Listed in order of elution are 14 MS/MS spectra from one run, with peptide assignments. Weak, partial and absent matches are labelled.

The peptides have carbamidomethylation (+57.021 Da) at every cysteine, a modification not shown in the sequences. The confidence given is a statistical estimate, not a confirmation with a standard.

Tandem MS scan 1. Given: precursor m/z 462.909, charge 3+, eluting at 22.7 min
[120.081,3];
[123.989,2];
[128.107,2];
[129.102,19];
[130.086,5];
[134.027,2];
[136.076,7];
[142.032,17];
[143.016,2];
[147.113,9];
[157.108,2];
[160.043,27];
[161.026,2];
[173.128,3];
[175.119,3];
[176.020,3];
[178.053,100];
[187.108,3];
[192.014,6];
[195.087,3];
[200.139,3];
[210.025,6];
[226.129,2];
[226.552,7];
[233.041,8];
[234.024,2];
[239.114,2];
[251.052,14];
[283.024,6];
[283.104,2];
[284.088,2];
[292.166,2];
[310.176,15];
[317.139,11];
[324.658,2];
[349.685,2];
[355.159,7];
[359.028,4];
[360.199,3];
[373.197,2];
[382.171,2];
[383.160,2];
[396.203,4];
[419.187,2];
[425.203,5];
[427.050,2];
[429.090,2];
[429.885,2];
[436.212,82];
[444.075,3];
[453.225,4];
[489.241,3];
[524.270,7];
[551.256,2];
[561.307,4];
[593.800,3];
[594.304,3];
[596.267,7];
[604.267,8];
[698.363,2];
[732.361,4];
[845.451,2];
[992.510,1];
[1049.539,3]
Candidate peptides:
1) VTHGFIKDEQGR [0.90]
Fragment assignments: 120.081 [imm F]; 157.108 [y1-H2O]; 173.128 [a2]; 175.119 [y1]; 360.199 [y3]; 396.203 [y10 3+]; 429.885 [y11 3+]; 489.241 [y4]; 593.800 [y10 2+]; 594.304 [y10 2+ M+1]; 604.267 [y5]; 732.361 [y6]; 845.451 [y7]; 992.510 [y8]; 1049.539 [y9]

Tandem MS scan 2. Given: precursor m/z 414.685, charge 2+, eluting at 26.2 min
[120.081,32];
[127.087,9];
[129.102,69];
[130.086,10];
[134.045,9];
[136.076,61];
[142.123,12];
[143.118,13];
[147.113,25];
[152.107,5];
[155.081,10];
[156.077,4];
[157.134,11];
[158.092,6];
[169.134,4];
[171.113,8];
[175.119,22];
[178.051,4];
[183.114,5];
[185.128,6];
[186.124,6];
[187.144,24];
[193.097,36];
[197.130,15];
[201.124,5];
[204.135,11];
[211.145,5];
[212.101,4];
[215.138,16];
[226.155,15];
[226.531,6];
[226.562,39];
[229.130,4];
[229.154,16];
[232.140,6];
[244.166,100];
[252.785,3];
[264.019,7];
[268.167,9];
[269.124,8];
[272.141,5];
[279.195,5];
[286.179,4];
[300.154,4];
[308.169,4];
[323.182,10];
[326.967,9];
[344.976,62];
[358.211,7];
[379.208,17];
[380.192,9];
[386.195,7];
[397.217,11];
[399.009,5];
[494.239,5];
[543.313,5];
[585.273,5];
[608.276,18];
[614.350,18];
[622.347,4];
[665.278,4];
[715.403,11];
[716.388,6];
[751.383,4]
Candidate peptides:
1) GYNDFGR [0.80]
Fragment assignments: 120.081 [imm F]; 136.076 [imm Y]; 158.092 [y1-NH3]; 175.119 [y1]; 193.097 [a2]; 232.140 [y2]; 379.208 [y3]; 494.239 [y4]; 608.276 [y5]

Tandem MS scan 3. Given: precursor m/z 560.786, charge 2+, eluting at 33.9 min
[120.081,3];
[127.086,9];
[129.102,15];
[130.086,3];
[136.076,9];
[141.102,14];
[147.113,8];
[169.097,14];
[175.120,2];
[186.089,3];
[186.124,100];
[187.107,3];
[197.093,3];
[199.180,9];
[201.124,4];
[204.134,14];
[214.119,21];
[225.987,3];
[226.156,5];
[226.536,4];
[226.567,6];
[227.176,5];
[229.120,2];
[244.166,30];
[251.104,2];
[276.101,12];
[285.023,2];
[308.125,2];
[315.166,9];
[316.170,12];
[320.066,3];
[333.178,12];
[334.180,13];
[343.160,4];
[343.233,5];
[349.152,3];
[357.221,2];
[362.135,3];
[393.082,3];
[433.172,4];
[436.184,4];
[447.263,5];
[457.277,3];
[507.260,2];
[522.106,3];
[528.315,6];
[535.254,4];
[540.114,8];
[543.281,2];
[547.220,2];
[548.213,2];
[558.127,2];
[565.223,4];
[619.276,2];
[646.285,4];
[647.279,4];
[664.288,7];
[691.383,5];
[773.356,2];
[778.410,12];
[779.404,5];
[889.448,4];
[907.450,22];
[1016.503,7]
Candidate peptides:
1) NVESYANVPK [0.99]
Fragment assignments: 129.102 [y1-H2O]; 130.086 [y1-NH3]; 136.076 [imm Y]; 147.113 [y1]; 186.124 [a2]; 197.093 [b2-NH3]; 201.124 [VE-CO internal]; 214.119 [b2]; 226.156 [y2-H2O]; 229.120 [VE internal]; 244.166 [y2]; 251.104 [SY internal]; 315.166 [a3]; 343.160 [b3]; 343.233 [y3]; 349.152 [YAN internal]; 436.184 [SYAN internal]; 457.277 [y4]; 528.315 [y5]; 646.285 [b6-H2O]; 664.288 [b6]; 691.383 [y6]; 778.410 [y7]; 889.448 [y8-H2O]; 907.450 [y8]

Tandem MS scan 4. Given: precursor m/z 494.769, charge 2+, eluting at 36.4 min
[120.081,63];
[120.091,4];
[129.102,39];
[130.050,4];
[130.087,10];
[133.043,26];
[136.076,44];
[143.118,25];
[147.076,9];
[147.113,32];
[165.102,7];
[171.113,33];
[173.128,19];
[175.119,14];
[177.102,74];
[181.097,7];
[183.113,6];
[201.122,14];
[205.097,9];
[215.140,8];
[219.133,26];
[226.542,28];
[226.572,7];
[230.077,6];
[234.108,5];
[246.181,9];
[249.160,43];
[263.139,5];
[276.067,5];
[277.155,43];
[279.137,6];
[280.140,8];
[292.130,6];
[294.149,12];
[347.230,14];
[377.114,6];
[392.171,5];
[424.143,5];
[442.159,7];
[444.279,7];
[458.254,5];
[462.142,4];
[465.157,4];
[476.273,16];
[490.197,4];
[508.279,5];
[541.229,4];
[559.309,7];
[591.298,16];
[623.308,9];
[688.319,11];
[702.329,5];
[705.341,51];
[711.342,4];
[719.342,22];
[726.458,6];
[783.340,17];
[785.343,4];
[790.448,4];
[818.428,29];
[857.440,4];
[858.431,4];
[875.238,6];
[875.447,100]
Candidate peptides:
1) LGLNDETVK [0.99]
Fragment assignments: 129.102 [y1-H2O]; 130.087 [y1-NH3]; 143.118 [a2]; 147.113 [y1]; 171.113 [b2]; 246.181 [y2]; 347.230 [y3]; 476.273 [y4]; 591.298 [y5]; 688.319 [y6-NH3]; 705.341 [y6]; 818.428 [y7]; 857.440 [y8-H2O]; 875.447 [y8]

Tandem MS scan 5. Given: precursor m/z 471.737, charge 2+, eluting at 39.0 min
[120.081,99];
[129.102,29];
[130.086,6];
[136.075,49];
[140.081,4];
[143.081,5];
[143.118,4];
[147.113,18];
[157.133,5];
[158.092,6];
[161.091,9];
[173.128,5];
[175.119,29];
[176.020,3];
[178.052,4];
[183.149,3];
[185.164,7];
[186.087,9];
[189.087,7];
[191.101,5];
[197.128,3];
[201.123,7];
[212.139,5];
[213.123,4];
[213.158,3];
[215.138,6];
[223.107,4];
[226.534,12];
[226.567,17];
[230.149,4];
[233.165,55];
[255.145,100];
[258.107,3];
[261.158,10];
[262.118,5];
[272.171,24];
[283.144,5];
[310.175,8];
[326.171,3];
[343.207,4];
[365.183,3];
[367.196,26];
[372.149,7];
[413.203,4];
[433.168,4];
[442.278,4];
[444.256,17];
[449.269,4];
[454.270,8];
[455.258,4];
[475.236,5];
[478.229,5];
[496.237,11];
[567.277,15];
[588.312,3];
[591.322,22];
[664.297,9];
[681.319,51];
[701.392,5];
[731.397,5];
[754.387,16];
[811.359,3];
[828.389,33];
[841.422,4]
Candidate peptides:
1) TSYFTAPR [0.99]
Fragment assignments: 120.081 [imm F]; 136.075 [imm Y]; 158.092 [y1-NH3]; 161.091 [a2]; 175.119 [y1]; 189.087 [b2]; 255.145 [y2-NH3]; 272.171 [y2]; 343.207 [y3]; 444.256 [y4]; 591.322 [y5]; 754.387 [y6]; 841.422 [y7]
Probably mixed in: LFNAEGYK/2 at m/z 471.24, with 147.113 [y1]; 261.158 [b2]; 310.175 [y2]; 367.196 [y3]; 496.237 [y4]; 567.277 [y5]; 681.319 [y6]; 828.389 [y7]

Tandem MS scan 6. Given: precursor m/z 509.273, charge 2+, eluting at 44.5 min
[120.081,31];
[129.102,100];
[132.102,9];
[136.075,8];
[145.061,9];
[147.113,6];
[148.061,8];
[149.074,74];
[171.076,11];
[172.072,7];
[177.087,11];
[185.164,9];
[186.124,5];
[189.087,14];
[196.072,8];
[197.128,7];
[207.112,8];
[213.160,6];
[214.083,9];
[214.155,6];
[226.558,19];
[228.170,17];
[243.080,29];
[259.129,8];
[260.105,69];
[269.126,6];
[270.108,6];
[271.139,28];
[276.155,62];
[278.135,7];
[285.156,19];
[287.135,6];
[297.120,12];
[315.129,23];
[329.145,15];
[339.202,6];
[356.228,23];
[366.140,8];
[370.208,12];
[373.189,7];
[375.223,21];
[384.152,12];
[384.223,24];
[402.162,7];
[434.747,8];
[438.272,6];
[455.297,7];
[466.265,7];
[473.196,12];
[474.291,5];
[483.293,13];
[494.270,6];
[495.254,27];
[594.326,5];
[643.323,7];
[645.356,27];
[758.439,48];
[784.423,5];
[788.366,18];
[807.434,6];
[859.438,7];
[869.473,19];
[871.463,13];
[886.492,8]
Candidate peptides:
1) MQLGNVVKE [0.99]
Fragment assignments: 148.061 [y1]; 243.080 [b2-NH3]; 259.129 [y2-NH3]; 260.105 [b2]; 271.139 [GNV internal]; 276.155 [y2]; 285.156 [LGN internal]; 370.208 [GNVV internal]; 373.189 [b3]; 375.223 [y3]; 384.223 [LGNV internal]; 434.747 [y8-H2O 2+]; 474.291 [y4]; 643.323 [b6]; 645.356 [y6]; 758.439 [y7]; 869.473 [y8-NH3]; 886.492 [y8]

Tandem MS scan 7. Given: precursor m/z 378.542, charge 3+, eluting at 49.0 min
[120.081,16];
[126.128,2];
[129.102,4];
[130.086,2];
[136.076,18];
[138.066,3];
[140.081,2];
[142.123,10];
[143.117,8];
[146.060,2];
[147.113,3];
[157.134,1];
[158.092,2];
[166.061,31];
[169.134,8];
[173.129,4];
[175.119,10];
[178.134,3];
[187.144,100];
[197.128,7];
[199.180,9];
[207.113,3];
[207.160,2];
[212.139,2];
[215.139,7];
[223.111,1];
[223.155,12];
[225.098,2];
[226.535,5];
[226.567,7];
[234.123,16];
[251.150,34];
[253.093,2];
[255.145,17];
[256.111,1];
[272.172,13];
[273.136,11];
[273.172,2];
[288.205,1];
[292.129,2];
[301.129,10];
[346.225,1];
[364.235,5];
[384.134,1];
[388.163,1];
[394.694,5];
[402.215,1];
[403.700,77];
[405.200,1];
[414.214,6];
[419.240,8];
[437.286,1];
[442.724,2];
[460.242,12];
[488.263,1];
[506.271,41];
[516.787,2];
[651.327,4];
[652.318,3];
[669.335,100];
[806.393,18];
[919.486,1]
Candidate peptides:
1) TIIHYSFPR [0.99]
Fragment assignments: 120.081 [imm F]; 136.076 [imm Y]; 158.092 [y1-NH3]; 175.119 [y1]; 187.144 [a2]; 197.128 [b2-H2O]; 215.139 [b2]; 223.155 [IH-CO internal]; 251.150 [IH internal]; 255.145 [y2-NH3]; 272.172 [y2]; 273.136 [HY-CO internal]; 301.129 [HY internal]; 364.235 [IIH internal]; 388.163 [HYS internal]; 394.694 [y6-H2O 2+]; 402.215 [y3-NH3]; 403.700 [y6 2+]; 414.214 [IHY internal]; 419.240 [y3]; 460.242 [y7 2+]; 488.263 [y4-H2O]; 506.271 [y4]; 516.787 [y8 2+]; 651.327 [y5-H2O]; 669.335 [y5]; 806.393 [y6]; 919.486 [y7]

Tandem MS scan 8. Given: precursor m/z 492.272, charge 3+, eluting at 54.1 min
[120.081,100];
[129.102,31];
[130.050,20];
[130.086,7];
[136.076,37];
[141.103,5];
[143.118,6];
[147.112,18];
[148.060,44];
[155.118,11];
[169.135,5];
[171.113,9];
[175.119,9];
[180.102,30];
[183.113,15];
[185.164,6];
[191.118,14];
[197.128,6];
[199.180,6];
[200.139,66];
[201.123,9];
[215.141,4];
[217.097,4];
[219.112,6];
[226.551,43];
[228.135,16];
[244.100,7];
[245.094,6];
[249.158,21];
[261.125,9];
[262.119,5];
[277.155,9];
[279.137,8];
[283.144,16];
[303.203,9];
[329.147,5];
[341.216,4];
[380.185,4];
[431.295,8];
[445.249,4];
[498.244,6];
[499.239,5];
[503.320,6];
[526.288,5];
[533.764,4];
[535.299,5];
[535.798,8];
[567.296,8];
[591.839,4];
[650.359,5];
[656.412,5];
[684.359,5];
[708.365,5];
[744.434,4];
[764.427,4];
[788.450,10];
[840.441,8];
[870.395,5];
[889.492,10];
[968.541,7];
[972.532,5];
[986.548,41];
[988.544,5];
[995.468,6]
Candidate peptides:
1) NLLM(ox)PTDELKGVK isolated at M+1 [0.99]
Fragment assignments: 129.102 [y1-H2O]; 130.086 [y1-NH3]; 147.112 [y1]; 200.139 [a2]; 228.135 [b2]; 303.203 [y3]; 341.216 [b3]; 431.295 [y4]; 445.249 [y8 2+]; 535.299 [y10-CH4SO 2+]; 535.798 [y10-CH4SO 2+ M+1]; 567.296 [y10 2+]; 684.359 [PTDELK internal]; 788.450 [y7]; 889.492 [y8]; 968.541 [y9-H2O]; 986.548 [y9]

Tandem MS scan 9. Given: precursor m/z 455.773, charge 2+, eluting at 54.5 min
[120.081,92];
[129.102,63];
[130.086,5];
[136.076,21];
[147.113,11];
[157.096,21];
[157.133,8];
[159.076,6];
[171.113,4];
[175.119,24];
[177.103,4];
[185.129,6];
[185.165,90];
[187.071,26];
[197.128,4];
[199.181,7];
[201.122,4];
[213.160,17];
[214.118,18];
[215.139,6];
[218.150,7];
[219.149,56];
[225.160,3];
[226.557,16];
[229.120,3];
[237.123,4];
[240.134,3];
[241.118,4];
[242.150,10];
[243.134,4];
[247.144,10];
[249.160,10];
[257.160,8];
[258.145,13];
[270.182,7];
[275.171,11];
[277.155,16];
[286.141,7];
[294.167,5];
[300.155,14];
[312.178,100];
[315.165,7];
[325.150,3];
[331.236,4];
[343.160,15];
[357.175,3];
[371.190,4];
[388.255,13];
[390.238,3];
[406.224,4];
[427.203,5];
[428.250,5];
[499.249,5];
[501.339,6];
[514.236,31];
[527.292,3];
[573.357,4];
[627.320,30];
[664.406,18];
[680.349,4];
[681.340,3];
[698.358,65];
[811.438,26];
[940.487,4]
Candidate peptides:
1) FVYIIQK [0.85]
Fragment assignments: 120.081 [imm F]; 129.102 [y1-H2O]; 130.086 [y1-NH3]; 136.076 [imm Y]; 147.113 [y1]; 219.149 [a2]; 247.144 [b2]; 257.160 [y2-H2O]; 258.145 [y2-NH3]; 275.171 [y2]; 388.255 [y3]; 390.238 [YII internal]; 501.339 [y4]; 664.406 [y5]

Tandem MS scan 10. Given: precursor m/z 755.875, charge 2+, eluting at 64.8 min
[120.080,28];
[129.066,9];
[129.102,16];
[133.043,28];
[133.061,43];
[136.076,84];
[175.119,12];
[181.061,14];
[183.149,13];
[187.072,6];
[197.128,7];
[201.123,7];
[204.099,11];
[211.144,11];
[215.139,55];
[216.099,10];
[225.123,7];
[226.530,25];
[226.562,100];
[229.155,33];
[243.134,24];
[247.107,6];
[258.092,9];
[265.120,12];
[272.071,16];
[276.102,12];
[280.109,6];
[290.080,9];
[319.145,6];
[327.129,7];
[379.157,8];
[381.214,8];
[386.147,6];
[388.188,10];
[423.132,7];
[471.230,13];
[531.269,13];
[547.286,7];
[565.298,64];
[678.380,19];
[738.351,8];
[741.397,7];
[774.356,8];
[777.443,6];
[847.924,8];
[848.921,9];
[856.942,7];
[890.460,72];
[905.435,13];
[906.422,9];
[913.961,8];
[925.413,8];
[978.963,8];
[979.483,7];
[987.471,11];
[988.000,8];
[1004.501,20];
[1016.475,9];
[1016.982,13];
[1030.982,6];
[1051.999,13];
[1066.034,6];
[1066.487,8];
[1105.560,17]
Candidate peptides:
1) EIYTNPDIPSSFK [0.99]
Fragment assignments: 120.080 [imm F]; 129.102 [y1-H2O]; 136.076 [imm Y]; 215.139 [a2]; 225.123 [b2-H2O]; 243.134 [b2]; 327.129 [NPD internal]; 381.214 [y3]; 388.188 [b3-H2O]; 547.286 [y5-H2O]; 565.298 [y5]; 678.380 [y6]; 890.460 [y8]; 987.471 [y9-NH3]; 1004.501 [y9]; 1105.560 [y10]

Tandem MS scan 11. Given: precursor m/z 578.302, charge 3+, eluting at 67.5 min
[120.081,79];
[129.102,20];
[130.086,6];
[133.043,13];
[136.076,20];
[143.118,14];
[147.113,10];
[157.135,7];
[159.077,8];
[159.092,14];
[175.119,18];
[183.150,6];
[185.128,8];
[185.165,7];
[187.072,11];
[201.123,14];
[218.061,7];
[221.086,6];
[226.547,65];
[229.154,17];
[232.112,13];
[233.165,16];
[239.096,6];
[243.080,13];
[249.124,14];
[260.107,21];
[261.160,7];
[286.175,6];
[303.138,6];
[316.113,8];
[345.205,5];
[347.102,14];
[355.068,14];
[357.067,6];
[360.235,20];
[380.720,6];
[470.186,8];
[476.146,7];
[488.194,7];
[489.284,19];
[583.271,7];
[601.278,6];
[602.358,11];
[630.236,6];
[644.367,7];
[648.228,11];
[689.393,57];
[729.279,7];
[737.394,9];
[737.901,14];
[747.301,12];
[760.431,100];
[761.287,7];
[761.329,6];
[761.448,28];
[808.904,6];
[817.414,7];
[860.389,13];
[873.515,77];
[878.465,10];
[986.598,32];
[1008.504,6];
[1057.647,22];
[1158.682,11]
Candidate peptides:
1) VCGEETALLASIEGKR [0.99]
Fragment assignments: 133.043 [imm C(cam)]; 157.135 [AL-CO internal]; 159.077 [AS internal]; 175.119 [y1]; 185.128 [AL internal]; 187.072 [GE internal]; 201.123 [SI internal]; 218.061 [CG internal]; 232.112 [a2]; 260.107 [b2]; 286.175 [TAL internal]; 316.113 [GEE internal]; 345.205 [y6 2+]; 347.102 [CGE internal]; 360.235 [y3]; 380.720 [y7 2+]; 476.146 [CGEE internal]; 489.284 [y4]; 602.358 [y5]; 644.367 [y12 2+]; 689.393 [y6]; 729.279 [b7-H2O]; 737.394 [y14 2+]; 737.901 [y14 2+ M+1]; 747.301 [b7]; 760.431 [y7]; 808.904 [y15-NH3 2+]; 817.414 [y15 2+]; 860.389 [b8]; 873.515 [y8]; 986.598 [y9]; 1057.647 [y10]; 1158.682 [y11]

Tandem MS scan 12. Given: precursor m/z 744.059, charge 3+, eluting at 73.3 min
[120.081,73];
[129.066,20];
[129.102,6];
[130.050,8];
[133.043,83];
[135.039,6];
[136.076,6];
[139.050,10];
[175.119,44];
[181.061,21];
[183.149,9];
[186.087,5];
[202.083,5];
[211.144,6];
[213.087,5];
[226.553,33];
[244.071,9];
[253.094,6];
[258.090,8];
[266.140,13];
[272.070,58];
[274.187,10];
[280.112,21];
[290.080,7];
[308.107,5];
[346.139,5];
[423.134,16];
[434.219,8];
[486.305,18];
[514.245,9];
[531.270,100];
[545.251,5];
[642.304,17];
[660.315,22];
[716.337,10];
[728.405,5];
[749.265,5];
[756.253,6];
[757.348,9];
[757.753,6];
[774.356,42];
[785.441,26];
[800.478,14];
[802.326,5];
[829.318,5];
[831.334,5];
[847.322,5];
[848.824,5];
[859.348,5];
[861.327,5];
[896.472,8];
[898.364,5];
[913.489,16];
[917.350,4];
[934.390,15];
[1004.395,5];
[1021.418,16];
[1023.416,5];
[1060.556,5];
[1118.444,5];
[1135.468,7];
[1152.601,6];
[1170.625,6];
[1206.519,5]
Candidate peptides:
1) KLGILSGMPDGTFQGNQPLTR [0.90]
Fragment assignments: 120.081 [imm F]; 175.119 [y1]; 486.305 [y4]; 728.405 [y6]; 785.441 [y7]; 800.478 [b8]; 896.472 [y8-NH3]; 913.489 [y8]; 1060.556 [y9]; 1152.601 [b12-H2O]; 1170.625 [b12]

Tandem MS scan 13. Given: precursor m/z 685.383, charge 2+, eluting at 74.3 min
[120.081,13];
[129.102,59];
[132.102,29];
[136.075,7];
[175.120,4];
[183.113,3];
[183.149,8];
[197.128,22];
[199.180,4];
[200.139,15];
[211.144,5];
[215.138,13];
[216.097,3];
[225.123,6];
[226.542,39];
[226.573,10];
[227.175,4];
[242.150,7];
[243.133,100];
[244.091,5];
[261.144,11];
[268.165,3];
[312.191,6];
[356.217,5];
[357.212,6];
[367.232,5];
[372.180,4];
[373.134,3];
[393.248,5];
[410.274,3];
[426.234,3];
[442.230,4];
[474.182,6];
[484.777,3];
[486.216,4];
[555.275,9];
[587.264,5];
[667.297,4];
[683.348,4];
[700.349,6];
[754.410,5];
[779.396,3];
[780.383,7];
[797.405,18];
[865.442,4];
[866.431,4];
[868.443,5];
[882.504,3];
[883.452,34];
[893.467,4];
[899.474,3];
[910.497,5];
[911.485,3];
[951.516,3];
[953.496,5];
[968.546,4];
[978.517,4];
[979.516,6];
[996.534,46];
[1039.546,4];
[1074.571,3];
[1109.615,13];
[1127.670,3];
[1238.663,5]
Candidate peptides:
1) AKPITNEELLEL [0.98]
Fragment assignments: 132.102 [y1]; 183.113 [b2-NH3]; 183.149 [PI-CO internal]; 197.128 [IT-H2O internal]; 199.180 [LL-CO internal]; 200.139 [b2]; 211.144 [PI internal]; 215.138 [IT internal]; 216.097 [TN internal]; 227.175 [LL internal]; 243.133 [y2-H2O]; 244.091 [NE internal]; 261.144 [y2]; 312.191 [PIT internal]; 356.217 [y3-H2O]; 373.134 [NEE internal]; 393.248 [b4-NH3]; 410.274 [b4]; 426.234 [PITN internal]; 442.230 [b8 2+]; 474.182 [TNEE internal]; 486.216 [NEEL internal]; 555.275 [PITNE internal]; 754.410 [b7]; 865.442 [b8-H2O]; 866.431 [b8-NH3]; 883.452 [b8]; 968.546 [a9]; 978.517 [b9-H2O]; 979.516 [b9-NH3]; 996.534 [b9]; 1109.615 [b10]; 1238.663 [b11]

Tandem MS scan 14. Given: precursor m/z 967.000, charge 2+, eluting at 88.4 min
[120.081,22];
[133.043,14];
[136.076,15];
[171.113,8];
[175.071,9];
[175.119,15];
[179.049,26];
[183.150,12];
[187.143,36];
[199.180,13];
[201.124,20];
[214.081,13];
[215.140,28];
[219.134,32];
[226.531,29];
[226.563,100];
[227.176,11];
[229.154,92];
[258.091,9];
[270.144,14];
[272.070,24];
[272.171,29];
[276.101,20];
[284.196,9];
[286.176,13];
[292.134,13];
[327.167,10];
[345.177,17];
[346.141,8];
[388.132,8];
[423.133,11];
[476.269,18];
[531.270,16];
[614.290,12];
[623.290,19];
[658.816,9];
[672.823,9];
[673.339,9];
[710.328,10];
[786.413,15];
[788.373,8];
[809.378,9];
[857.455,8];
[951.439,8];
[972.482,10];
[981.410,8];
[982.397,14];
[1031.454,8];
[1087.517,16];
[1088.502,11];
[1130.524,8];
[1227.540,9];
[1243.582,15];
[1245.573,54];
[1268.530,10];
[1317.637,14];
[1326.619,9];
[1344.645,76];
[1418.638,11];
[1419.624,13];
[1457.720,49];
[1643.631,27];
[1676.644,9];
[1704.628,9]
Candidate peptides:
1) TIAYSIHADDTGVLLGSSL [0.99]
Fragment assignments: 136.076 [imm Y]; 187.143 [a2]; 201.124 [y2-H2O]; 215.140 [b2]; 219.134 [y2]; 284.196 [LLG internal]; 286.176 [b3]; 345.177 [y4-H2O]; 476.269 [y5]; 614.290 [b12-H2O 2+]; 623.290 [b12 2+]; 672.823 [b13 2+]; 786.413 [b7]; 857.455 [b8]; 972.482 [b9]; 1087.517 [b10]; 1245.573 [b12]; 1326.619 [b13-H2O]; 1344.645 [b13]; 1457.720 [b14]

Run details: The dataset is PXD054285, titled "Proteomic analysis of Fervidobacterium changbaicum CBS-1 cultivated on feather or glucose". Source species: Fervidobacterium changbaicum. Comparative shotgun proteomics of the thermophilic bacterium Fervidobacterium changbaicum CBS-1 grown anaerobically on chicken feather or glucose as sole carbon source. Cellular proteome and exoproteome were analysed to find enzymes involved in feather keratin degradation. Sample details: strain: CBS-1; genome: CP026721. The digesting enzyme was trypsin. MS/MS acquired on Orbitrap Exploris 480.